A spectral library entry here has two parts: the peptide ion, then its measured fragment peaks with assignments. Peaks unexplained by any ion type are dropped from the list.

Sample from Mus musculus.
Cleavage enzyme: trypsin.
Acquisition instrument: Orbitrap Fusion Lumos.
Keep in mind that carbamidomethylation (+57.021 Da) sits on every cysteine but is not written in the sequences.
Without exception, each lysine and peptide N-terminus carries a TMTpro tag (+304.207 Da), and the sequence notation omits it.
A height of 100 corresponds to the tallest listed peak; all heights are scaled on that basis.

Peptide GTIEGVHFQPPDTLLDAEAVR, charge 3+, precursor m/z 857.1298
102.055	4% Imm-E
110.072	100% Imm-H
120.082	8% Imm-F
175.121	12% y1
285.136	9% internal HF
305.217	5% cleaved tag
345.225	6% y3
463.287	6% b2
499.783	28% b7++
545.307	27% y5
576.373	12% b3
637.354	7% b9++
639.832	6% y12-H2O++
648.848	7% y12++
649.347	10% y12++ 13C
660.348	7% y6
705.415	14% b4
762.433	52% b5
773.420	10% y7
833.505	17% a6
861.503	66% b6
987.555	20% y9
1102.571	7% y10
1199.649	15% y11
1296.671	34% y12
1407.730	9% y13-NH3
P(correct): 99%